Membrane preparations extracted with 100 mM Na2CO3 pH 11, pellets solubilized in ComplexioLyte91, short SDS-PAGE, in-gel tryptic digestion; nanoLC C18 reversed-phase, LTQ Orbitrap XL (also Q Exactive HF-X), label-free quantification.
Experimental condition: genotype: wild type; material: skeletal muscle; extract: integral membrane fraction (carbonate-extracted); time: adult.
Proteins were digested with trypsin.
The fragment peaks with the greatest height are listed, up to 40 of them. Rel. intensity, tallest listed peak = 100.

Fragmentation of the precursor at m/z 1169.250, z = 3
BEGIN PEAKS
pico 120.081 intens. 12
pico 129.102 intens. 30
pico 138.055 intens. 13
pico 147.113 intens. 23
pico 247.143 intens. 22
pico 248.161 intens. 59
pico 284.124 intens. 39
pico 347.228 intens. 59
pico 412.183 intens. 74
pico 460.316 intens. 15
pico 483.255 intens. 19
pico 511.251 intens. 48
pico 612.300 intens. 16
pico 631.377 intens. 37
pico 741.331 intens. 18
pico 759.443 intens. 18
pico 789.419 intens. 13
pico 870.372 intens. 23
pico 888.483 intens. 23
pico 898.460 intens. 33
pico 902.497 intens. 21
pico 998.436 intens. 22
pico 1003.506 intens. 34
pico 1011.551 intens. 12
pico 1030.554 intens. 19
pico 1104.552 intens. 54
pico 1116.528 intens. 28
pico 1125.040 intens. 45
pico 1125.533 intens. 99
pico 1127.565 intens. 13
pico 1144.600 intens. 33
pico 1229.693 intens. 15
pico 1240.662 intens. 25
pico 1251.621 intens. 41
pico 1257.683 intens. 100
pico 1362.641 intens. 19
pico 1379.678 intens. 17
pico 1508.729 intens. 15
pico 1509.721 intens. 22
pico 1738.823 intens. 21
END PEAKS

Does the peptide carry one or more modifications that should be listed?
No, none.

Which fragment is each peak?
immonium F = 120.081; y1-H2O = 129.102; y1 = 147.113; b2 = 247.143; y2 = 248.161; int(PGE) = 284.124; y3 = 347.228; int(PGEQ) = 412.183; y4 = 460.316; int(PGEQV) = 511.251; int(PGEQVT) = 612.300; y6 = 631.377; y7 = 759.443; b7 = 789.419; y8 = 888.483; b8 = 902.497; y9 = 1003.506; b9 = 1030.554; y10 = 1104.552; y20-NH3++ = 1116.528; y20++ = 1125.040; y20++ M+1 = 1125.533; b10-NH3 = 1127.565; b10 = 1144.600; a11 = 1229.693; b11-NH3 = 1240.662; y11 = 1251.621; b11 = 1257.683; y12-NH3 = 1362.641; y12 = 1379.678; y13 = 1508.729; y27++ = 1509.721; y15 = 1738.823

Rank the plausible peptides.
VFLKGDELQNIPGEQVTEEQFTDEQGNIVTK (99%)

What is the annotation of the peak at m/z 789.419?
m/z 789.419 is due to b7, that is, the first 7 residues (VFLKGDE), charge 1+.

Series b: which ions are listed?
b2, b7, b8, b9, b10 and b11.

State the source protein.
Isoform Mu7 of Ankyrin-1 (Ank1, Q02357-7), residues 70 to 100.